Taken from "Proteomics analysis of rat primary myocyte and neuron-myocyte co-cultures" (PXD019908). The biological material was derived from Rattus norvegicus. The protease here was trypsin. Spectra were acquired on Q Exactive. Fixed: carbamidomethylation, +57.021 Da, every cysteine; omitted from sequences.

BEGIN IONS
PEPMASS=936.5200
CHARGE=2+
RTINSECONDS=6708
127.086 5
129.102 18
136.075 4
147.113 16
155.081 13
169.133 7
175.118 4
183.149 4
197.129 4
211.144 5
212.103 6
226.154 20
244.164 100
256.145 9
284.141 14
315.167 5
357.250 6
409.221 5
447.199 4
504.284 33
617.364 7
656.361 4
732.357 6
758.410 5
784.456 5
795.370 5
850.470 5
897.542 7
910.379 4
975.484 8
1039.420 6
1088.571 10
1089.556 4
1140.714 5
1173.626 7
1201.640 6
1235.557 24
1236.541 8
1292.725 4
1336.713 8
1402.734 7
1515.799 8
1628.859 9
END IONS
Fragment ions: 147.113: y1, 244.164: y2, 357.250: y3, 1140.714: y10, 732.357: b8, 975.484: b10, 1088.571: b11, 1201.640: b12, 1402.734: b14, 1515.799: b15, 758.410: b15^2+, 1628.859: b16, 129.102: y1-H2O, 226.154: y2-H2O, 212.103: b3-H2O, 183.149: int IP-CO, 211.144: int IP, 315.167: int LSN
Ranking:
- ASASSTNLKDILSNLIPK - 0.90
Elemental formula: C81H142N22O28; Error: -5.8 ppm; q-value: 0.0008; Precursor neutral mass: 1871.025 Da; Peptide ends: one end was not made by the enzyme; Stretches of unproven order: A1-L8, K9-D10, S13-N14